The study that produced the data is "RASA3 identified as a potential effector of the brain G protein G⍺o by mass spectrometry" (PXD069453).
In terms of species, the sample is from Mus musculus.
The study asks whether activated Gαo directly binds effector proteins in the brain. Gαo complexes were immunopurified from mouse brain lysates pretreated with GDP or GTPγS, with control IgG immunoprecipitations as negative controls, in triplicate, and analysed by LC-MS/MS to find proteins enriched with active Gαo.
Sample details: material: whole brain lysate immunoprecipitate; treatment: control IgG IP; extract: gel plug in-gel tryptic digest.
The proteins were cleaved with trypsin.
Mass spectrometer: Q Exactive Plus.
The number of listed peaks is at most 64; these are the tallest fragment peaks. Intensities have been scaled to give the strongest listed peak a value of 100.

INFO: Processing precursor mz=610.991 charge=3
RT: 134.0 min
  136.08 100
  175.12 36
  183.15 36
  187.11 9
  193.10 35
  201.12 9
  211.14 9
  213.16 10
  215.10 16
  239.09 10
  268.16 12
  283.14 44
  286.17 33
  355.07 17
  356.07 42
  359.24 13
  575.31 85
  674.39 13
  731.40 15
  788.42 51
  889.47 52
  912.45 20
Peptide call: VDPIGPLSYTGGVSELAR [high, 90%]
Modifications: none; Calculated mass: 1829.9523 Da; Matched intensity: 68%; Cleavages seen: 8 of 17; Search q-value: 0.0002; Source protein: DmX-like protein 2 (Dmxl2, Q8BPN8); Protein positions: 729-746; Observed mass: 1829.951 Da; Order taken from the database: V1-D2, P3-Y9, S14-E15, L16-A17
Matched peaks:
175.12: y1+
359.24: y3+
575.31: y5+
674.39: y6+
731.40: y7+
788.42: y8+
889.47: y9+
215.10: b2+
187.11: a2+
183.15: int(PI-CO)
201.12: int(LS)
211.14: int(PI)
268.16: int(PIG)
136.08: Imm-Y